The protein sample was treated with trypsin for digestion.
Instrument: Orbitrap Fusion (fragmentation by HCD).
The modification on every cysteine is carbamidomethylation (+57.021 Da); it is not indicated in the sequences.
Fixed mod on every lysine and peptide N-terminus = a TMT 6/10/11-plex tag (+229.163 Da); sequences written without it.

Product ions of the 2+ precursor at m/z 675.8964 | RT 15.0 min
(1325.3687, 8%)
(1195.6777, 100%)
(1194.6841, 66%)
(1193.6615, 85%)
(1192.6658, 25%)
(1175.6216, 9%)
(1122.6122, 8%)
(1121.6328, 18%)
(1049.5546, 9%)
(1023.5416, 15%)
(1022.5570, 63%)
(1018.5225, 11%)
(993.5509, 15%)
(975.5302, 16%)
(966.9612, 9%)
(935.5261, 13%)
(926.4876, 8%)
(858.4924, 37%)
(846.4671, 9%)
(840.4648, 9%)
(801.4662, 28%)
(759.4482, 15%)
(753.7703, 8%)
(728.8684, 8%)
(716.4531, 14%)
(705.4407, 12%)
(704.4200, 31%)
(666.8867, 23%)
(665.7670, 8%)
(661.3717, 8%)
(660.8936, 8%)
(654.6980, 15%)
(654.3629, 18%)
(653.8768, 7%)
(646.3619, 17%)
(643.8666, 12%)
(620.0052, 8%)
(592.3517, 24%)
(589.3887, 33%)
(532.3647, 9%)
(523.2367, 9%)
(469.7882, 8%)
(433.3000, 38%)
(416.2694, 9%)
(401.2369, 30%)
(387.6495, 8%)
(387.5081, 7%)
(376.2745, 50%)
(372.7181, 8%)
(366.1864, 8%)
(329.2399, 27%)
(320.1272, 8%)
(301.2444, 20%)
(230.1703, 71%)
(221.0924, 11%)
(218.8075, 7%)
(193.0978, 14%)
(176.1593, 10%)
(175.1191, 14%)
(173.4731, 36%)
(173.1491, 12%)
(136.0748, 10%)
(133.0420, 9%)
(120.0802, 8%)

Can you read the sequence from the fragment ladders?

Precursor m/z = 675.8964, charge = 2+, neutral mass = 1349.778 Da.

Beginning at water plus a proton (19.018), read the y ions from the C-terminus:
y1 376.2745: +357.2567 = K(+229.16)
y3 592.3517: +216.0772 = a gap consistent with D + T, or E + S
y4 705.4407: +113.0890 = L/I
y6 935.5261: +230.0854 = a gap consistent with E + T
y7 1022.5570: +87.0309 = S
Subtracting the last y ion from MH+: 328.23 = V with the terminal +229.16

Here is the b series, read from the N-terminus and starting from a proton (1.007):
b1 329.2399: +328.2326 = V with the terminal +229.16
b2 416.2694: +87.0295 = S
b4 646.3619: +230.0925 = a gap consistent with E + T, or M + V
b5 759.4482: +113.0863 = L/I
b6 846.4671: +87.0189 = S
Remaining mass between the last b ion and MH+ - H2O: 486.31 = a gap consistent with E + K(+229.16)

The complement of y 376.2745 lies 129.05 from b 846.4671: E

Partial sequence: VS[230.0925 Da]LSEK. L is written for L/I.

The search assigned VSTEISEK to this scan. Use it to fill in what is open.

TE accounts for the 230.0925 gap (calc. 230.090).
Whole peptide: calculated 1349.781 Da, measured 1349.778.

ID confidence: confident
Fragment assignments: whole tag (230.1703) | a1+ (301.2444) | b1+ (329.2399) | y1+ (376.2745) | b2+ (416.2694) | y3+ (592.3517) | b4+ (646.3619) | p-H2O++ (666.8867) | y4+ (705.4407) | b5+ (759.4482) | b6+ (846.4671) | y6+ (935.5261) | b7+ (975.5302) | y7+ (1022.5570)